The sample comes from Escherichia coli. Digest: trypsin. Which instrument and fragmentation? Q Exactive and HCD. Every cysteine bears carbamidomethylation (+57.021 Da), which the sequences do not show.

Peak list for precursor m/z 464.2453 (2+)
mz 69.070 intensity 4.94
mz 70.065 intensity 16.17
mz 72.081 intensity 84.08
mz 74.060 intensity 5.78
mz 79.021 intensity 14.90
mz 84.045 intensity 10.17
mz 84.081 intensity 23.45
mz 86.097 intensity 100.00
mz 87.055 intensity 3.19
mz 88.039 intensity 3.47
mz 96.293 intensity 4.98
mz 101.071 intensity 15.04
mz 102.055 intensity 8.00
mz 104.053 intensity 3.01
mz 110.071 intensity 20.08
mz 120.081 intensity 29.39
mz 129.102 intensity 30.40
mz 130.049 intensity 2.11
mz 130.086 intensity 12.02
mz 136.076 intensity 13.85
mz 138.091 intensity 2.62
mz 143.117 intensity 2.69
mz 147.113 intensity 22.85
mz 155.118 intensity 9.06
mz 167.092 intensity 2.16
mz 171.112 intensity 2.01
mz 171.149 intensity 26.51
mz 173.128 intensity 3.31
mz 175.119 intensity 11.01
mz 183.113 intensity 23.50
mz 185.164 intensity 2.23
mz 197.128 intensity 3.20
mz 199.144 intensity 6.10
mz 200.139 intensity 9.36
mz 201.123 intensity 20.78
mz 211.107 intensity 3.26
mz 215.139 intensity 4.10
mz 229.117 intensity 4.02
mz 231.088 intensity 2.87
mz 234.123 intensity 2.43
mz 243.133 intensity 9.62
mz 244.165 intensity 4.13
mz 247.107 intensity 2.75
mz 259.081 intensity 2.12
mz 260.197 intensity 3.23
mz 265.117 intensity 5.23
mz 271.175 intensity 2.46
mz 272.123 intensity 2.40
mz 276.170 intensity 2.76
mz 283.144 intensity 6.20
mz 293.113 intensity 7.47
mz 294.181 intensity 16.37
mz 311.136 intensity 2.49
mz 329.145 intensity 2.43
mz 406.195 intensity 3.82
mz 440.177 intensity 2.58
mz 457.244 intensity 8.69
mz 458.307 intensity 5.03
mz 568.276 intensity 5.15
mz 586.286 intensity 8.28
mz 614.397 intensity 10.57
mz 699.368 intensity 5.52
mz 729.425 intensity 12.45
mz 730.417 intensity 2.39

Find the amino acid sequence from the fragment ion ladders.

A precursor at m/z 464.2453 with charge 2+ means a neutral mass of 926.476 Da.

y series, C-terminal residue first, counted from water plus a proton (19.018):
y1 147.113: +128.095 = K
y2 294.181: +147.068 = F
y3 457.244: +163.063 = Y
y4 586.286: +129.042 = E
y5 699.368: +113.082 = L/I
Delta mass, final y ion to intact peptide (MH+): 228.12 = a gap that fits D + L/I, or E + V (order open)

These singly charged ions give only part of the sequence: [228.12]LEYFK. I and L are not distinguished.

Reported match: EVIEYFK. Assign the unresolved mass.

- EV: calculated 228.111, observed 228.12
The peptide's calculated mass is 926.475 Da.

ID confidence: confident, 99%
Assigned peaks:
imm V 72.081
imm E-H2O 84.045
imm K-NH3 84.081
imm L/I 86.097
a1 102.055
imm F 120.081
y1-H2O 129.102
y1-NH3 130.086
imm Y 136.076
y1 147.113
a2 201.123
b2-H2O 211.107
int. IE-CO 215.139
b2 229.117
int. IE 243.133
int. EY-CO 265.117
y2-H2O 276.170
int. YF-CO 283.144
int. EY 293.113
y2 294.181
int. YF 311.136
int. IEY 406.195
y3 457.244
y4-H2O 568.276
y4 586.286
y5 699.368